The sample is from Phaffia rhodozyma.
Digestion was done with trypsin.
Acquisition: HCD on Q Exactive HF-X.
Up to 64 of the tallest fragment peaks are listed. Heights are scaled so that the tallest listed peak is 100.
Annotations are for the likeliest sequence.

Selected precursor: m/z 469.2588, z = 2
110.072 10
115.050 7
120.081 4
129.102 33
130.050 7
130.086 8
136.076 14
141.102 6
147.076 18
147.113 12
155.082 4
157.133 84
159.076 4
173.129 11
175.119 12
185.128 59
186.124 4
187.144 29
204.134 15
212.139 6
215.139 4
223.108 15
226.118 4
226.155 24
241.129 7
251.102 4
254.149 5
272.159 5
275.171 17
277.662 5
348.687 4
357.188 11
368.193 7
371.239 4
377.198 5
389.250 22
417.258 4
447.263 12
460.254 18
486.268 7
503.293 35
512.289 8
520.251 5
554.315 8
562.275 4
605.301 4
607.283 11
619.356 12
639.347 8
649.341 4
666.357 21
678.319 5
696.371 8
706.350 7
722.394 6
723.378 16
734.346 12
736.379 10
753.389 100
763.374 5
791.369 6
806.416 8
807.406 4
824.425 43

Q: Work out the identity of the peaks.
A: y1+ (147.113), y2+ (389.250), y3+ (503.293), y4+ (666.357), y5+ (753.389), y5++ (377.198), y6+ (824.425), b2+ (185.128), b3+ (272.159), y1-H2O+ (129.102), y1-NH3+ (130.086), y2-H2O+ (371.239), y3-NH3+ (486.268), y5-H2O++ (368.193), y6-H2O+ (806.416), y6-NH3+ (807.406), b3-H2O+ (254.149), a2+ (157.133), precursor-H2O++ (460.254), int(AS) (159.076), int(SY-CO) (223.108), int(SY) (251.102), int(NK(gg)) (357.188), int(YNK(gg)) (520.251), int(SYNK(gg)) (607.283), imm. Y (136.076)

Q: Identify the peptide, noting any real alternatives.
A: LASYNK(gg)K (secure)

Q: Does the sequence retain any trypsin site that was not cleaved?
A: None.

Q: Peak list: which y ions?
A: y1, y2, y3, y4, y5 and y6.

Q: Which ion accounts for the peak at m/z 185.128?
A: mz=185.128; ion=b2+; description=the first 2 residues (LA), charge 1+